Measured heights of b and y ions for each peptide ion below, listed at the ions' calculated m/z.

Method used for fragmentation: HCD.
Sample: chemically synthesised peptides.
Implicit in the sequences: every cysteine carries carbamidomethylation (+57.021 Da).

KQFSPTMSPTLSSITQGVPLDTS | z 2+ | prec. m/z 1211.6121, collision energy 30
322.124 2 y3
404.229 2 b3
435.209 1 y4
491.261 3 b4
532.261 100 y5
631.330 3 y6
688.351 2 y7
689.362 2 b6
753.387 1 b14^2
803.911 2 b15^2
816.410 2 y8
820.402 7 b7
896.451 13 b17^2
907.434 9 b8
917.457 2 y9
945.985 2 b18^2
1105.535 1 b10
1218.619 5 b11
1305.651 2 b12
1505.767 1 b14

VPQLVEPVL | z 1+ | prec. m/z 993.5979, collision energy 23
325.187 2 b3
328.223 5 y3
438.271 14 b4
457.266 7 y4
537.340 29 b5
666.382 100 b6
669.418 2 y6
763.435 3 b7
797.477 2 y7
862.503 20 b8
894.529 4 y8

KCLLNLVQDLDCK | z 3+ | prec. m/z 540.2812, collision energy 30
147.113 5 y1
268.131 2 y4^2
289.133 7 b2
307.143 56 y2
315.176 10 b5^2
371.718 9 b6^2
389.674 6 y6^2
402.217 8 b3
422.170 23 y3
439.208 2 y7^2
515.301 15 b4
535.254 24 y4
629.344 69 b5
650.281 42 y5
742.428 100 b6
778.340 89 y6
841.496 12 b7
877.408 15 y7
990.492 1 y8

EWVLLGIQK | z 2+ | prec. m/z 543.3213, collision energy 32
147.113 12 y1
275.171 26 y2
316.129 28 b2
336.226 1 y6^2
385.760 1 y7^2
388.255 7 y3
415.198 9 b3
445.277 84 y4
528.282 2 b4
558.361 83 y5
671.445 100 y6
770.513 68 y7
956.593 1 y8

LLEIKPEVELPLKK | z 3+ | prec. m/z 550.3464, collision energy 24
147.113 2 y1
227.175 22 b2
243.176 1 y4^2
299.718 2 y5^2
356.218 4 b3
413.773 2 y7^2
485.345 7 y4
526.305 2 b9^2
526.821 3 y9^2
590.869 6 y10^2
598.429 2 y5
647.411 13 y11^2
711.932 100 y12^2
727.471 3 y6
768.474 27 y13^2
823.492 1 b7
1051.603 3 b9
1052.635 7 y9

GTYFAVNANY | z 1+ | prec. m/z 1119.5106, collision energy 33
159.076 10 b2
182.081 10 y1
296.124 71 y2
322.140 93 b3
367.161 32 y3
469.208 56 b4
540.245 100 b5
580.273 5 y5
639.314 27 b6
753.357 5 b7
824.394 27 b8

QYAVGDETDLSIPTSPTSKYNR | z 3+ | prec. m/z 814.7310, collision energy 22
292.129 14 b2
363.166 14 b3
462.235 9 b4
575.796 32 y10^2
732.396 5 y13^2
789.910 5 y14^2
840.434 14 y15^2
904.955 9 y16^2
962.468 14 y17^2
990.979 100 y18^2
1040.513 23 y19^2
1076.032 27 y20^2
1077.516 5 b20^2
1150.585 14 y10

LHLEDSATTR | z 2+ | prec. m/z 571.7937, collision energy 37
175.119 11 y1
251.150 100 b2
276.167 2 y2
364.234 14 b3
377.214 2 y3
448.251 3 y4
515.252 21 y9^2
535.283 32 y5
650.310 12 y6
779.353 29 y7
892.437 49 y8
1029.496 1 y9

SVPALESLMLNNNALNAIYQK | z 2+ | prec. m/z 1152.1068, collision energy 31
147.113 27 y1
275.171 22 y2
355.198 18 b4
438.235 100 y3
551.319 18 y4
622.356 41 y5
736.399 44 y6
849.483 23 y7
920.520 18 y8
1034.563 20 y9
1041.565 17 b10
1148.606 22 y10
1262.649 50 y11
1375.733 32 y12
1506.773 50 y13
1619.857 18 y14
1706.889 14 y15

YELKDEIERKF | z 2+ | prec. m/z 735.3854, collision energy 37
166.086 3 y1
293.113 65 b2
294.181 8 y2
406.197 2 b3
450.282 15 y3
532.790 17 y8^2
579.325 11 y4
589.332 7 y9^2
649.319 3 b5
652.846 2 b10^2
653.854 2 y10^2
692.409 22 y5
821.452 47 y6
936.479 100 y7
1064.573 47 y8
1177.658 26 y9
1306.700 4 y10